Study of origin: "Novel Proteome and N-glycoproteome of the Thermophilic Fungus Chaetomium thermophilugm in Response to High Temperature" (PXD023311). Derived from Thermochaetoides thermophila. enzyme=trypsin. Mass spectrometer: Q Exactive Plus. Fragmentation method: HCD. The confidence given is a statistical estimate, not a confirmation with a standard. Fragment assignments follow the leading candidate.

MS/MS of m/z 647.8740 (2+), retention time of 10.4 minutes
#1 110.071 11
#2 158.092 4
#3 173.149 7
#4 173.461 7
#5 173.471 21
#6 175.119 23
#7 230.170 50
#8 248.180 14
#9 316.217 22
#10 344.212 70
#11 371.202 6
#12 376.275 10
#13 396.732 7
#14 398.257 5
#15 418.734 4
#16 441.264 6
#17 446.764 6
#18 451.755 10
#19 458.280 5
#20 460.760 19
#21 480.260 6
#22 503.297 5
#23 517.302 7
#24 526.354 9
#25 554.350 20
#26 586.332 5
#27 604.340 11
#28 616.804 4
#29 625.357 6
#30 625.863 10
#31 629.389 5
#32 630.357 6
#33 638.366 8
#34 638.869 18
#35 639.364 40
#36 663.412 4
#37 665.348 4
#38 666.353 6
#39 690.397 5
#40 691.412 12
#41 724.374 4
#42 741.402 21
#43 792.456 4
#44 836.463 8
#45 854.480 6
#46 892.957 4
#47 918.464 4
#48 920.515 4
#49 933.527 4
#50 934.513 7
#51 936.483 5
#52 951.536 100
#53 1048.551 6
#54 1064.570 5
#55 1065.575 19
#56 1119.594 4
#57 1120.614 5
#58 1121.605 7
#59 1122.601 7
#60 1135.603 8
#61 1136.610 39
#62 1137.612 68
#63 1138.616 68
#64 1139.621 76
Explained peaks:
- y1, 175.119
- y4, 503.297
- y5, 604.340
- y6, 741.402
- y6^2, 371.202
- y7, 854.480
- y8, 951.536
- b1, 344.212
- b2, 441.264
- b3, 554.350
- b4, 691.412
- b5, 792.456
- b5^2, 396.732
- b6, 920.515
- b6^2, 460.760
- b7^2, 517.302
- y1-NH3, 158.092
- y5-H2O, 586.332
- y6-NH3, 724.374
- y8-H2O, 933.527
- y8-NH3, 934.513
- b6-H2O^2, 451.755
- a1, 316.217
- a3, 526.354
- a4, 663.412
- precursor-H2O^2, 638.869
- precursor-NH3^2, 639.364
- IHTQ internal, 480.260
- PIHTQL internal, 690.397
- immonium H, 110.071
- whole tag, 230.170
Ranked matches:
- (+229.16)-NPIHTQLSR - 0.99
Modified residues: a TMT 6/10/11-plex tag on the N-terminus | Chemical formula: C53[13C]4H96N17[15N]O16 | Calculated monoisotopic mass: 1293.7356 Da | Precursor mass error: -1.7 ppm | Backbone bonds with an ion: 8 of 8 | Source protein: Uncharacterized protein (CTHT_0014170, G0S1M8) | Residues: 475-483 | Precursor neutral mass: 1293.733 Da | Order taken from the database: none